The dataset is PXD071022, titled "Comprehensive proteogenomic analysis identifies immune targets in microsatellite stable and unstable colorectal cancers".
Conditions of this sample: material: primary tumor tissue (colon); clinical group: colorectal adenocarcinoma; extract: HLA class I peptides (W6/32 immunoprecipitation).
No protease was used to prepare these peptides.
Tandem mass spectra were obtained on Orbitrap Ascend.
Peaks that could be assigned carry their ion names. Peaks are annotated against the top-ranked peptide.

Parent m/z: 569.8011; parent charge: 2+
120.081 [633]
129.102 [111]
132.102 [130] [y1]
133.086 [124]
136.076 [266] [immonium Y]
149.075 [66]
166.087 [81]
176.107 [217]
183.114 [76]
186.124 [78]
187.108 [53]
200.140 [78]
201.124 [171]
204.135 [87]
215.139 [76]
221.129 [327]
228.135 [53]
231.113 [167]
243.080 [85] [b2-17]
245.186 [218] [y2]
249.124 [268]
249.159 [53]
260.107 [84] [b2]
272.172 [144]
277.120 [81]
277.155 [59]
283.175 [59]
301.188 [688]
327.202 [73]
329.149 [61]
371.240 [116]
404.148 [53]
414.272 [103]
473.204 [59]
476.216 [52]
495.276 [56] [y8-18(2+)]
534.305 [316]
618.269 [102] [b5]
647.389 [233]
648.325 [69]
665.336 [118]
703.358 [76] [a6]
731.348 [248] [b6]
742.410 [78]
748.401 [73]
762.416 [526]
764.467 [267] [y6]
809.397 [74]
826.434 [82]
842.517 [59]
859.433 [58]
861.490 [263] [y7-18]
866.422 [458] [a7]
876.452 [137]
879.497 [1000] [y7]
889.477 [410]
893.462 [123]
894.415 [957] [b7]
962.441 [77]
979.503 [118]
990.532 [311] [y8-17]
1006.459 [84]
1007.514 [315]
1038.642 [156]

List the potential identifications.
MQDSRLYLI
ID confidence: very high

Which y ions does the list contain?
y1, y2, y6 and y7.

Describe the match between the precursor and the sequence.
The expected m/z is 569.7999, making the error +2.1 ppm.

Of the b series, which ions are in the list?
b2, b5, b6 and b7.

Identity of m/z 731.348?
That peak, m/z 731.348, is b6: the first 6 residues (MQDSRL), charge 1+.